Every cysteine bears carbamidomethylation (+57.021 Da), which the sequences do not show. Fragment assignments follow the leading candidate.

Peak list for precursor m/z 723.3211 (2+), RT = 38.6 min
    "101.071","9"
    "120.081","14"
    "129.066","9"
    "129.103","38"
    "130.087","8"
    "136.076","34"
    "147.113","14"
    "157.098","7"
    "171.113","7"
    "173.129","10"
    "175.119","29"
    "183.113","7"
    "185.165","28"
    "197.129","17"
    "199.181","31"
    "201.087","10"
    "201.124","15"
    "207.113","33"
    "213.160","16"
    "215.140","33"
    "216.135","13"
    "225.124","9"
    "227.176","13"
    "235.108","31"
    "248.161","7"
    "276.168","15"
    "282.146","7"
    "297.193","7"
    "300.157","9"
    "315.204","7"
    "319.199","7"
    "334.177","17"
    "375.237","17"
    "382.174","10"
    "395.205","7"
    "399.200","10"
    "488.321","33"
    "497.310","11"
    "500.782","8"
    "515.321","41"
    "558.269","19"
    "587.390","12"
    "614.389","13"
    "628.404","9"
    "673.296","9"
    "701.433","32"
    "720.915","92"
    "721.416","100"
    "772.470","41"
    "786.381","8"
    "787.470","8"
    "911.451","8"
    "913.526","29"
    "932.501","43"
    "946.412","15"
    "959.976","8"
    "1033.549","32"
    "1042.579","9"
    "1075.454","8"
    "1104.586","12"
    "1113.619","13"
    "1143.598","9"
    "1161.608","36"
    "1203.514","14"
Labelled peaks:
| m/z | ion |
|---|---|
| 175.119 | y1 +R |
| 395.205 | y3 +GY |
| 558.269 | y4 +Y |
| 673.296 | y5 +D |
| 786.381 | y6 +L |
| 946.412 | y7 +C |
| 1075.454 | y8 +E |
| 1203.514 | y10 +GA |
| 300.157 | b3 +EIG |
| 225.124 | b2-H2O |
| 282.146 | b3-H2O |
| 215.140 | a2 |
| 136.076 | Imm-Y |
Best match: EIGAECLDYGYR [high, 99%]
Modifications: only the fixed ones; Elemental formula: C62H92N16O22S; Monoisotopic mass: 1444.6293 Da; Mass error: -1.1 ppm; Share of listed intensity explained: 16%; Bond coverage: 9 of 11; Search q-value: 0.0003

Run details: Recorded for this sample: organism: mouse cecal microbiota; treatment: 100% U-13C glucose labelling; medium: deoxygenated M9 medium with 0.3 g/L sodium thioglycolate; setting: anaerobic incubation. Enzyme: trypsin. Recorded with HCD fragmentation (instrument: Orbitrap Fusion Lumos).